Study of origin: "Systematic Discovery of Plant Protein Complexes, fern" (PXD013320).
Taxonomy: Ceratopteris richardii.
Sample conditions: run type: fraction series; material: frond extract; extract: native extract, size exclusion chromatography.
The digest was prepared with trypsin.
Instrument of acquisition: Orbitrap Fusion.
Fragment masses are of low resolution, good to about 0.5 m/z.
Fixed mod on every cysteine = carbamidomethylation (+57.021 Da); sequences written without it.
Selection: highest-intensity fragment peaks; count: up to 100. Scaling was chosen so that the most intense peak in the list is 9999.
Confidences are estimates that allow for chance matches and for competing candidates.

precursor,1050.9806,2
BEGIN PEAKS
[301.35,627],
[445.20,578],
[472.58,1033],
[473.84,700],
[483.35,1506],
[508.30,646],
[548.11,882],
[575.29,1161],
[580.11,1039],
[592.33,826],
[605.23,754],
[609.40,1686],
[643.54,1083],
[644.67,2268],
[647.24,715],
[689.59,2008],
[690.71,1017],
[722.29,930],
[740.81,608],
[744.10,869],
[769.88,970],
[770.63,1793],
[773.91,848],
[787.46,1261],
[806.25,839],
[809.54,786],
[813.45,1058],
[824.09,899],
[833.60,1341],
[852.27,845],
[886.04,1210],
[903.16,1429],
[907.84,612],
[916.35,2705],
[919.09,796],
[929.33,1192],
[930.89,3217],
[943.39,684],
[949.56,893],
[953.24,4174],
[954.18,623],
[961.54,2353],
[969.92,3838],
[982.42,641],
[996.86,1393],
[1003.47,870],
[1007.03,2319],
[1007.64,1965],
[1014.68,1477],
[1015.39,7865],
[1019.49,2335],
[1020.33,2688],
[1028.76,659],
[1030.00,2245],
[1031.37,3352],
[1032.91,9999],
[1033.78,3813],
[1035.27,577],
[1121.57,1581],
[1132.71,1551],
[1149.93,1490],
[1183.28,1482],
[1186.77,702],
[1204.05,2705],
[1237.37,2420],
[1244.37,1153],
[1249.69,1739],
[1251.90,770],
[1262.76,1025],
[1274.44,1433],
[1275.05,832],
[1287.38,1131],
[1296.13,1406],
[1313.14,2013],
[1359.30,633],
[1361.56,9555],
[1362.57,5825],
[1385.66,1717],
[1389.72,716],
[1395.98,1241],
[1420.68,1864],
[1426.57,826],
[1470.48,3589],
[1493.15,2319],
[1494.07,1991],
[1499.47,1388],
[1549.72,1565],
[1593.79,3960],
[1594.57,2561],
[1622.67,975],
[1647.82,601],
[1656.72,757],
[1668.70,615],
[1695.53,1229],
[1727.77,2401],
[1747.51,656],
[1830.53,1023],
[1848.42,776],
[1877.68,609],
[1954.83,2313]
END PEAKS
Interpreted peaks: 445.20 y4, 787.46 y7 +VNE, 916.35 y8 +E, 1031.37 y9 +D, 1274.44 y11 +NE, 1361.56 y12 +S, 1593.79 y14 +TM, 508.30 b5, 609.40 b6 +T, 1656.72 b15, 1727.77 b16 +A, 1954.83 b18 +LN, 722.29 b7-H2O, 809.54 b8-H2O, 1362.57 y12 isotope
Sequence: GFGFVTMSNEDEVNEALNK
Match probability: 99%
Mods: none
Share of listed intensity explained: 22%
Backbone bonds with an ion: 10 of 18